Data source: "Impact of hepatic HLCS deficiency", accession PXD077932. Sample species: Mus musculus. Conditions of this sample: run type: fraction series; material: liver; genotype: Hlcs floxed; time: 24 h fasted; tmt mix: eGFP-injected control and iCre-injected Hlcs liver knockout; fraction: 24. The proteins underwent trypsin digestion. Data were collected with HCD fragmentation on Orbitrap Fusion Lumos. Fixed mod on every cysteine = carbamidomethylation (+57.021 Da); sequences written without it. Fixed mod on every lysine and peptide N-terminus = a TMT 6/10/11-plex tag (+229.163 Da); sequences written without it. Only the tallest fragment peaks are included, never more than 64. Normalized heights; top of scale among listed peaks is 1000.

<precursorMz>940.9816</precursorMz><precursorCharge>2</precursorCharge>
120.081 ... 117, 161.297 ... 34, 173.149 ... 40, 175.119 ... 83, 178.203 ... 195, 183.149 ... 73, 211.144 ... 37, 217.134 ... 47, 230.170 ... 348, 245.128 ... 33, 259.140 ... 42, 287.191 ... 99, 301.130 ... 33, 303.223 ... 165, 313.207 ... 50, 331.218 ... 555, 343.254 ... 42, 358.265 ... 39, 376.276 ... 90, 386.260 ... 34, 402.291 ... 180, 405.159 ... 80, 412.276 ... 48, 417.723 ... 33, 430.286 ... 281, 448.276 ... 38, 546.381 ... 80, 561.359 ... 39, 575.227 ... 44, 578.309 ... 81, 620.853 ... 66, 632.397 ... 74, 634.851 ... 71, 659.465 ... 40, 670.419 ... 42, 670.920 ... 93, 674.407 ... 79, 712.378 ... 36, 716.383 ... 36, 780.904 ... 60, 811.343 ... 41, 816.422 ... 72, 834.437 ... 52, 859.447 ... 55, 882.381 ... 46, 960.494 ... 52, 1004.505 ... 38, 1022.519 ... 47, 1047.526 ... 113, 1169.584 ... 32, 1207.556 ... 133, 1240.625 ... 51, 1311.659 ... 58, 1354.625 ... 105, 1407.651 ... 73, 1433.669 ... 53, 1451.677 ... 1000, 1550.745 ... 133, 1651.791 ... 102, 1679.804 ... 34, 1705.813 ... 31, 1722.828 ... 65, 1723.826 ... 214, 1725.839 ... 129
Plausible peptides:
1. TVPFCSTFAAFFTR, probability 99%
PTMs: only the fixed ones
Formula: C86[13C]4H130N19[15N]O22S
Explained intensity: 64%
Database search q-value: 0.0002
Taxon: Mus musculus
Measured neutral mass: 1879.949 Da
Fragment matches:
120.081,imm. F
175.119,y1
217.134,int. PF-CO
230.170,cleaved tag
245.128,int. PF
259.140,y2-NH3
303.223,a1
331.218,b1
402.291,a2
405.159,int. PFC
412.276,b2-H2O
430.286,b2
674.407,b4
712.378,y6
816.422,b5-H2O
834.437,b5
859.447,y7
960.494,y8
1004.505,b7-H2O
1022.519,b7
1047.526,y9
1169.584,b8
1207.556,y10
1240.625,b9
1311.659,b10
1354.625,y11
1433.669,y12-H2O
1451.677,y12
1550.745,y13